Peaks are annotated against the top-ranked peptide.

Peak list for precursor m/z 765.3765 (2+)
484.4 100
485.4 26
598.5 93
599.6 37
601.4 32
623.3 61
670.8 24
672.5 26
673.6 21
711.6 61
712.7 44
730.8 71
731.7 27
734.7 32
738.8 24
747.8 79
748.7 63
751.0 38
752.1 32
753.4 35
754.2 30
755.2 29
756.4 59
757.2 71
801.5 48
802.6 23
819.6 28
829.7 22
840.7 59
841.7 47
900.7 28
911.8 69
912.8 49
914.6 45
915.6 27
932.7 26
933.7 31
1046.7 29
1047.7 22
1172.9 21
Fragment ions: 484.4 y4, 598.5 y5, 911.8 y8, 711.6 y6, 840.7 y7, 756.4 p-H2O++, 912.8 y8 isotope, 599.6 y5 isotope, 601.4 b6-H2O, 1046.7 b10, 819.6 b8, 932.7 b9, 485.4 y4 isotope, 1047.7 b10 isotope
Match: ETGDSEAELNPVLR, 90%
Modifications: none | Chemical formula: C63H104N18O26 | Theoretical neutral mass: 1528.7369 Da | Precursor mass error: +1.0 ppm | Cleavages seen: 5 of 13 | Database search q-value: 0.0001 | Taxon: Selaginella moellendorffii | Neutral mass: 1528.738 Da

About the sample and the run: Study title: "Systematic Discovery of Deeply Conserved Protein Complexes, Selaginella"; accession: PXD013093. The specimen is from Selaginella moellendorffii. The sample: run type: fraction series; material: green tissue; extract: native protein extract, size exclusion chromatography; fraction: SEC fraction 20. Protein cleavage by trypsin. The peptides were measured on Orbitrap Fusion Lumos. Low-resolution MS/MS; allow 0.5 m/z on fragment masses.